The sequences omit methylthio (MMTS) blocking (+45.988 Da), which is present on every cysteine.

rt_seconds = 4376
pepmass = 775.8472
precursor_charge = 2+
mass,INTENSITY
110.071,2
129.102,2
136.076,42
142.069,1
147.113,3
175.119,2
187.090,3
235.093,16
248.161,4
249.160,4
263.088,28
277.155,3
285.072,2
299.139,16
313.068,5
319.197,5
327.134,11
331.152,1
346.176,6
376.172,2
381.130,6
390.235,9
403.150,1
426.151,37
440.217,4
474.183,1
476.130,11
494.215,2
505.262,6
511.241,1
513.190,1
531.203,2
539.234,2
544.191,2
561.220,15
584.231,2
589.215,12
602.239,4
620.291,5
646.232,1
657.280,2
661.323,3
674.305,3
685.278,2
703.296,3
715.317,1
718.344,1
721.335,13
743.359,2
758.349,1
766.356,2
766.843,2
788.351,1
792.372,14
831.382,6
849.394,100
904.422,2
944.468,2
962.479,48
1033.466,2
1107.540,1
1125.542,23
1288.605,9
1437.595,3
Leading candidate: LCYYIGATDDAATK (very high)
Mods: only the fixed ones; Elemental formula: C67H103N15O23S2; Precursor error: +0.4 ppm; Matched intensity: 87%; Cleavages seen: 13 of 13; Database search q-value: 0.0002; Precursor neutral mass: 1549.680 Da
What each peak is: 147.113 is y1, 248.161 is y2, 319.197 is y3, 390.235 is y4, 505.262 is y5, 620.291 is y6, 721.335 is y7, 792.372 is y8, 849.394 is y9, 962.479 is y10, 1125.542 is y11, 1288.605 is y12, 1437.595 is y13, 263.088 is b2, 426.151 is b3, 589.215 is b4, 129.102 is y1-H2O, 831.382 is y9-H2O, 944.468 is y10-H2O, 1107.540 is y11-H2O, 235.093 is a2, 561.220 is a4, 766.843 is precursor-H2O(2+), 249.160 is internal YI-CO, 277.155 is internal YI, 285.072 is internal CY-CO, 299.139 is internal YY-CO, 313.068 is internal CY, 327.134 is internal YY, 440.217 is internal YYI, 476.130 is internal CYY, 136.076 is imm. Y

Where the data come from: The sample was obtained from Rattus norvegicus. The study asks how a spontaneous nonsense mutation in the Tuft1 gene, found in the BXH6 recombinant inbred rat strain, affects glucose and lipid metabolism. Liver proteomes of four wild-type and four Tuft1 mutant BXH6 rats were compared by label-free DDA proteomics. Sample conditions: strain: BXH6 recombinant inbred; material: liver; genotype: wild type. Proteins were subjected to digestion with trypsin. MS/MS on Orbitrap Exploris 480, fragmentation by HCD.